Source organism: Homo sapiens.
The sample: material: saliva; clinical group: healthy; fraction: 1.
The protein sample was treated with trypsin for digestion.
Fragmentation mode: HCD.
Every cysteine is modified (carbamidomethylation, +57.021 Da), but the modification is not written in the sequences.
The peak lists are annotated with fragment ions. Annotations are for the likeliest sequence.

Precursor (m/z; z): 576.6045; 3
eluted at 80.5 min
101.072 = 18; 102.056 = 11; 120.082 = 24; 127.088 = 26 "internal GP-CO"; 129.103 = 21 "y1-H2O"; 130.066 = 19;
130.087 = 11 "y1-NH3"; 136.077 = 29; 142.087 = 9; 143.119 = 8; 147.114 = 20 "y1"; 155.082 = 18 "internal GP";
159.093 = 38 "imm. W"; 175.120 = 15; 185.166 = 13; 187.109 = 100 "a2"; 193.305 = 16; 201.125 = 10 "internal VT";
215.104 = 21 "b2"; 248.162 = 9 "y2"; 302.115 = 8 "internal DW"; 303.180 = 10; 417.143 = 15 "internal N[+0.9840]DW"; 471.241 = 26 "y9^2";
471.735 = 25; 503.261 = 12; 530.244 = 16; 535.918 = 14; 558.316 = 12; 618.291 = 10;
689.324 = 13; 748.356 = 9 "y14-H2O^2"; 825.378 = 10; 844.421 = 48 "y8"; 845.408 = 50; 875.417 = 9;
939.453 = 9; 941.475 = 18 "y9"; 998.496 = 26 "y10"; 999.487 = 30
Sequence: DVN[+0.9840]DWVGPPNDNGVTK
Probability correct: 0.55
Competing matches: DVNDWVGPPNDN[+0.9840]GVTK (0.25); DVNDWVGPPN[+0.9840]DNGVTK (0.05)
Same sequence; the site is what is uncertain.